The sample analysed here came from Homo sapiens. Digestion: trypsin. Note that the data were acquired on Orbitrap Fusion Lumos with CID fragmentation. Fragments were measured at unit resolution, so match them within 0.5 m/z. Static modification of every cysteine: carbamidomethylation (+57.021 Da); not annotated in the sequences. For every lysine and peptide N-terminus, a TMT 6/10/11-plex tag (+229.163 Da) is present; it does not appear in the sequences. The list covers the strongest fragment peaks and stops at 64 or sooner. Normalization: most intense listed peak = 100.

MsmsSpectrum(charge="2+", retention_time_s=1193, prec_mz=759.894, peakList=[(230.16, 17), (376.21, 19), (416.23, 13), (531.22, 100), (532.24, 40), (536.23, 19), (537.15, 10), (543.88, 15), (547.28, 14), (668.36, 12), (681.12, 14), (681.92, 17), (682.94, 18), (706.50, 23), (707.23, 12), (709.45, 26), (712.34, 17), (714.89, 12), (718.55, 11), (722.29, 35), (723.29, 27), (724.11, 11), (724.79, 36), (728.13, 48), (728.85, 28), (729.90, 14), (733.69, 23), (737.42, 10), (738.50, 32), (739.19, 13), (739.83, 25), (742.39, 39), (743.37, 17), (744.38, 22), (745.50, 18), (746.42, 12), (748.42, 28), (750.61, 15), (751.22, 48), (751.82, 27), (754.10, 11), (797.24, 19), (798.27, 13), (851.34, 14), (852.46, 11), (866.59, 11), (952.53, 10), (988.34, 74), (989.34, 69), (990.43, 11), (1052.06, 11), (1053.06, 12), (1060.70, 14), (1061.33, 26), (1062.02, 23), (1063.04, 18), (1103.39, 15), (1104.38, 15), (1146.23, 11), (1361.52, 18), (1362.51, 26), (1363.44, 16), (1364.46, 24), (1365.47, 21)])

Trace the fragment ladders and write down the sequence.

Precursor neutral mass is 1517.773 Da (m/z 759.894, charge state 2+).

Starting from water plus a proton (19.018), the y series reads from the C-terminus:
y1 376.21: +357.19 = K(+229.16)
y2 536.23: +160.02 = C(+57.02)
y? 722.29: +186.06 = a gap (could be W, or A + D, or E + G, or S + V, in either order)
y? 851.34: +129.05 = E
y? 988.34: +137.00 = H
y? 1103.39: +115.05 = D
How far from the last y ion to MH+? 415.39 = W with the terminal +229.16

b ladder from the N-terminus, baseline proton = 1.007:
b1 416.23: +415.22 = W with the terminal +229.16
b2 531.22: +114.99 = D
b3 668.36: +137.14 = H
b4 797.24: +128.88 = E

The steps fix WDHE(186.06 Da)CK, where a mass stands for residues that they leave open.

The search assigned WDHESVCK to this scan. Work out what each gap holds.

The gap of 186.06 is SV, calculated 186.100.
Peptide mass: 1517.770 Da (calculated).

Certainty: high
Assignments: 376.21 = y1+, 416.23 = b1+, 531.22 = b2+, 532.24 = b2+ isotope, 536.23 = y2+, 668.36 = b3+, 722.29 = y4+, 751.22 = p-H2O++, 797.24 = b4+, 851.34 = y5+, 988.34 = y6+, 1103.39 = y7+